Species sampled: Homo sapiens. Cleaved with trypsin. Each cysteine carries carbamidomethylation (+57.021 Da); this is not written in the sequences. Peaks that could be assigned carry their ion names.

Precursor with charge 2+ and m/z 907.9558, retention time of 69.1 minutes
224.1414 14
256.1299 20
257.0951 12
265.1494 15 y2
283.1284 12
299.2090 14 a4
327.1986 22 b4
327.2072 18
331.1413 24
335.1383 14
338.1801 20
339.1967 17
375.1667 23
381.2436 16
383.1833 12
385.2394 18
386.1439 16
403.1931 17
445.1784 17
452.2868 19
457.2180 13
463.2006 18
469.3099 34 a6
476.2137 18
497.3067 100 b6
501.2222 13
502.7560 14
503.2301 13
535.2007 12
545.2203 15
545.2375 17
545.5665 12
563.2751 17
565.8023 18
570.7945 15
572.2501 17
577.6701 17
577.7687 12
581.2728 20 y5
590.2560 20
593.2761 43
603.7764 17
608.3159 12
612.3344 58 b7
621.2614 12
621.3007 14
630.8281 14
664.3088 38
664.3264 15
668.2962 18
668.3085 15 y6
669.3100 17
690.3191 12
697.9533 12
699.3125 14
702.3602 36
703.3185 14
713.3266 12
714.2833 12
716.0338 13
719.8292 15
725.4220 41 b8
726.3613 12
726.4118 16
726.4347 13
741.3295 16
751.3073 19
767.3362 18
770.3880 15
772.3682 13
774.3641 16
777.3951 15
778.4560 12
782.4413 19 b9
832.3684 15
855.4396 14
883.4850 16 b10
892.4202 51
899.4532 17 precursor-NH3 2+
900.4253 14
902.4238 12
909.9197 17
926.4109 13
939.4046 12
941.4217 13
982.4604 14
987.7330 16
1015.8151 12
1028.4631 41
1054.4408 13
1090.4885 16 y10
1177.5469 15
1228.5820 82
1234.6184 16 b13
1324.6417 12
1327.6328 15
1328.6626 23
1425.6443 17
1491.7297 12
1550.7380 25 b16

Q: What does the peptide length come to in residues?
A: A total of 18 residues.

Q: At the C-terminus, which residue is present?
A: F = phenylalanine.

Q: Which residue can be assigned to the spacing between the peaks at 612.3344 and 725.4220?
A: The residue matching the gap of 113.0876 is leucine or isoleucine (L/I), residue mass 113.0841.

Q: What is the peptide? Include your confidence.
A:
#1 AAAIGIDLGTTYSCVGVF - very high

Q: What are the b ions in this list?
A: b4, b6, b7, b8, b9, b10, b13 and b16.